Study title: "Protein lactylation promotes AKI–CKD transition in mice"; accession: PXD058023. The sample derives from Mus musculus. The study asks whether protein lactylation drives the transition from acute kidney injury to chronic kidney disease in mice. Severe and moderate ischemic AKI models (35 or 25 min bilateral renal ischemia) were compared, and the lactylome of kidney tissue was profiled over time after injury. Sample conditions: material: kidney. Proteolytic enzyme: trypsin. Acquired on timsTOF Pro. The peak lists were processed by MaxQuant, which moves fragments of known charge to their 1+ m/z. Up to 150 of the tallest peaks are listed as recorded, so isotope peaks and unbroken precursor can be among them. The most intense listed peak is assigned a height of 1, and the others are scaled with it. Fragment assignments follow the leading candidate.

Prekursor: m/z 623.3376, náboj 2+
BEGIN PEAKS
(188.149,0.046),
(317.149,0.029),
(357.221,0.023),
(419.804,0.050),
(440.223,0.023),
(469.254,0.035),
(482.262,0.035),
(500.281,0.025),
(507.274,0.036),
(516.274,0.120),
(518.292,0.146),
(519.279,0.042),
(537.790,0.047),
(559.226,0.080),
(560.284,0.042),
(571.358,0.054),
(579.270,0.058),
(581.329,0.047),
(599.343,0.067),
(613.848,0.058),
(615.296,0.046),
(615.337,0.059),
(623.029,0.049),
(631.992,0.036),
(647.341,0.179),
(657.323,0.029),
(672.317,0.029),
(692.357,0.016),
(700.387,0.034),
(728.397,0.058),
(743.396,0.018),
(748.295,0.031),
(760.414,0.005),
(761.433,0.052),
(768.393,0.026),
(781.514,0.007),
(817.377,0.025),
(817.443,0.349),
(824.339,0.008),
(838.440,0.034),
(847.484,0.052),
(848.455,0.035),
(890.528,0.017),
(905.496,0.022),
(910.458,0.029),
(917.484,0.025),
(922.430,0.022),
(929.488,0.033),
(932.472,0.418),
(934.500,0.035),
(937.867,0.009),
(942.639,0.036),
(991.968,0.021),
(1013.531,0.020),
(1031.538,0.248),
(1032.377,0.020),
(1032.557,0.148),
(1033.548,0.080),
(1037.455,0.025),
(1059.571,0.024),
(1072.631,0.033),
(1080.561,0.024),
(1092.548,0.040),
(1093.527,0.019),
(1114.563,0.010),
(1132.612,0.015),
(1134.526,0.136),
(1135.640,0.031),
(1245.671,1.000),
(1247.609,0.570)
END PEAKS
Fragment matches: {"518.292": "y3", "647.341": "y4", "760.414": "y5", "817.443": "y6", "932.472": "y7", "1031.538": "y8", "516.274": "y8^2", "599.343": "b6", "728.397": "b7", "500.281": "y3-H2O", "743.396": "y5-NH3", "1013.531": "y8-H2O", "507.274": "y8-H2O^2", "1114.563": "y9-H2O", "581.329": "b6-H2O", "700.387": "a7", "1245.671": "prec"}
Potential peptides:
1) LTVDGLEK(+86.04)ER [probable]
Chemical formula: C53H92N14O20 | Error: -0.5 ppm | Matched intensity: 52% | Species: Mus musculus | Order not fixed by the main ion series: L1-T2, K8-R10